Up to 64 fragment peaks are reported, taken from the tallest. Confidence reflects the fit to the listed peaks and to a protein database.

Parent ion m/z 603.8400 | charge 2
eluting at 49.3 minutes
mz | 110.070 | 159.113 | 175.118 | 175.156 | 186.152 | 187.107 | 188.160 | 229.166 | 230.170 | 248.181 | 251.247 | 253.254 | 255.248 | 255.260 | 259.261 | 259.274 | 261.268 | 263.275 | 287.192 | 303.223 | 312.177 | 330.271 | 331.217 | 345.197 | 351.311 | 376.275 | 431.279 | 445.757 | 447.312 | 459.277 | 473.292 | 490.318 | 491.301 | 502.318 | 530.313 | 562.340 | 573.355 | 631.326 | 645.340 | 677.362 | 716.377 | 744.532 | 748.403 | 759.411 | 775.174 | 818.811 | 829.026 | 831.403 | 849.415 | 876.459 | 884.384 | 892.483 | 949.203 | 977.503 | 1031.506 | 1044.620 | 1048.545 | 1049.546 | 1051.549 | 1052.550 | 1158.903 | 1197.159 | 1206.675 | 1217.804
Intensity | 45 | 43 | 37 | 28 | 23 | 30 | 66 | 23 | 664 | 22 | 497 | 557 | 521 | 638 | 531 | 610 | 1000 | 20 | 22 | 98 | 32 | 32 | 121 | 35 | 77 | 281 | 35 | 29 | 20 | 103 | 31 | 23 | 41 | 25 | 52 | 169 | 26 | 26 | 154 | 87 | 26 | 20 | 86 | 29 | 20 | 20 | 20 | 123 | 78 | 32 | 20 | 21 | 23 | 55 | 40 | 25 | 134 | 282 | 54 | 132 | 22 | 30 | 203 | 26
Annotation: 230.170 tag ion | 303.223 a(1) | 331.217 b(1) | 376.275 y(1) | 431.279 a(2) | 459.277 b(2) | 473.292 y(2)-H2O | 491.301 y(2) | 502.318 a(3) | 530.313 b(3) | 562.340 y(3) | 645.340 b(4) | 677.362 y(4) | 716.377 b(5) | 748.403 y(5) | 831.403 b(6) | 876.459 y(6) | 1206.675 prec
Match: [+229.1629]-TQAN[+0.9840]ADK[+229.1629]
ID confidence: 99%
Lower-ranked matches: none close
Molecular formula: C45[13C]8H89N11[15N]2O18
Mass error: -0.3 ppm
Explained intensity: 28%
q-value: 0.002
Organism: Mytilus galloprovincialis
Neutral mass: 1205.665 Da
Order not fixed by the main ion series: none

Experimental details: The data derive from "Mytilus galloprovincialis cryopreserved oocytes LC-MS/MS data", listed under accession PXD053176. Sample species: Mytilus galloprovincialis. Conditions of this sample: material: oocytes; multiplexed conditions: seawater control, DMSO 1.5 M, ethylene glycol 1.5 M, each cryoprotectant with flash freezing or monitored slow freezing; fraction: 2. Protease used: trypsin. Tandem mass spectra were obtained on LTQ Orbitrap Elite.